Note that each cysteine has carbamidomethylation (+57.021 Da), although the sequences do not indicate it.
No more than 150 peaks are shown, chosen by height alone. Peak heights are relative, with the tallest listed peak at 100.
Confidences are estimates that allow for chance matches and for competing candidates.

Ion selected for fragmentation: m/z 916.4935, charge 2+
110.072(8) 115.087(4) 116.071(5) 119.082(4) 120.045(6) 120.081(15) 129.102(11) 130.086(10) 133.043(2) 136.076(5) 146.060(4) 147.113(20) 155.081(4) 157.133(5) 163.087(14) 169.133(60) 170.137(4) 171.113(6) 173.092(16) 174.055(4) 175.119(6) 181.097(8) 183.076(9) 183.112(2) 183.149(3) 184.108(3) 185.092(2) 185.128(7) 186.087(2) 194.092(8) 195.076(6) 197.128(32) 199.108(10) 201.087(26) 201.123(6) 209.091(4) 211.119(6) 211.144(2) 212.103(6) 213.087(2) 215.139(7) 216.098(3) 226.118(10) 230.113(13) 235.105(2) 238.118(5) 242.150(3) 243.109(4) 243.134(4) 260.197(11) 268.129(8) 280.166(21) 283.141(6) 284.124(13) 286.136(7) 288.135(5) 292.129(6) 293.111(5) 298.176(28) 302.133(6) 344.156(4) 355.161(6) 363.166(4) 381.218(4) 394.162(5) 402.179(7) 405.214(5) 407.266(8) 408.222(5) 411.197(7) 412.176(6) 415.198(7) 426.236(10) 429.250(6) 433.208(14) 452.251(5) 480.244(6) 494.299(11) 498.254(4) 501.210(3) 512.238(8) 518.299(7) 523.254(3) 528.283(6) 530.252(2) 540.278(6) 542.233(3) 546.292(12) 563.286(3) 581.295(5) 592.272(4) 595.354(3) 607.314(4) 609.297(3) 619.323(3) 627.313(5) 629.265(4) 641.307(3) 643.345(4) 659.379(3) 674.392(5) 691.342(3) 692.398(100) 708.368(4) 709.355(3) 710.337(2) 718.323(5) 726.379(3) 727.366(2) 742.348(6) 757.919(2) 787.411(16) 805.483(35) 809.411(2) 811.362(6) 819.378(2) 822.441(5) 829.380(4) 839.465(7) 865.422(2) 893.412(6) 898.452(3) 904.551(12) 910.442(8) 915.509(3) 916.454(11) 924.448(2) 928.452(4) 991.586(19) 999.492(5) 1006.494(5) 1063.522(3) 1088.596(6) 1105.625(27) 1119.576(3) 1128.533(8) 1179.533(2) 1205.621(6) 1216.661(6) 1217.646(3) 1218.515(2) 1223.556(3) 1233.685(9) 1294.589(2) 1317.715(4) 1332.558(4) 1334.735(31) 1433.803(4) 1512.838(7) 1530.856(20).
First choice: EATPVTQNSVLPTSFIK
Posterior probability: 0.99
Modified residues: none
Formula: C82H134N20O27
Monoisotopic mass: 1830.9727 Da
Error: -0.2 ppm
Share of listed intensity explained: 61%
Cleavages seen: 14 of 16
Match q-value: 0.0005
Observed mass: 1830.972 Da
Residues whose order the peaks leave open: E1-A2, P12-T13
Labelled peaks:
- 147.11: y_1
- 260.20: y_2
- 407.27: y_3
- 494.30: y_4
- 692.40: y_6
- 805.48: y_7
- 904.55: y_8
- 991.59: y_9
- 1105.63: y_10
- 1233.69: y_11
- 1334.74: y_12
- 1433.80: y_13
- 1530.86: y_14
- 201.09: b_2
- 302.13: b_3
- 498.25: b_5
- 727.37: b_7
- 129.10: y_1-H2O
- 130.09: y_1-NH3
- 674.39: y_6-H2O
- 1088.60: y_10-NH3
- 1216.66: y_11-NH3
- 1317.72: y_12-NH3
- 1512.84: y_14-H2O
- 183.08: b_2-H2O
- 284.12: b_3-H2O
- 480.24: b_5-H2O
- 581.30: b_6-H2O
- 709.36: b_7-H2O
- 710.34: b_7-NH3
- 173.09: a_2
- 169.13: internal-PV-CO
- 171.11: internal-TP-CO
- 181.10: internal-TP-H2O
- 183.11: internal-VT-H2O
- 183.15: internal-LP-CO
- 197.13: internal-PV
- 199.11: internal-TP
- 201.12: internal-VT
- 211.14: internal-LP
- 212.10: internal-TQ-H2O
- 230.11: internal-TQ
- 243.11: internal-QN
- 280.17: internal-TPV-H2O
- 298.18: internal-TPV
- 344.16: internal-TQN
- 426.24: internal-PVTQ
- 433.21: internal-PTSF
- 540.28: internal-PVTQN
- 546.29: internal-PTSFI
- 627.31: internal-PVTQNS
- 120.08: immonium F
- 170.14: internal-PV-CO isotope

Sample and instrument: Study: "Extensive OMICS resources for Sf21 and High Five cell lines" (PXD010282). Organisms in this study: Spodoptera frugiperda and Trichoplusia ni. Recorded for this sample: strain: Sf21; material: cells; extract: tryptic peptides, high pH reversed-phase prefractionated; method: MaxQuant Andromeda peak list, HCD FTMS. Proteins were cut into peptides with trypsin. Multiply charged fragments may be listed at their singly charged m/z, since the data were charge-deconvoluted.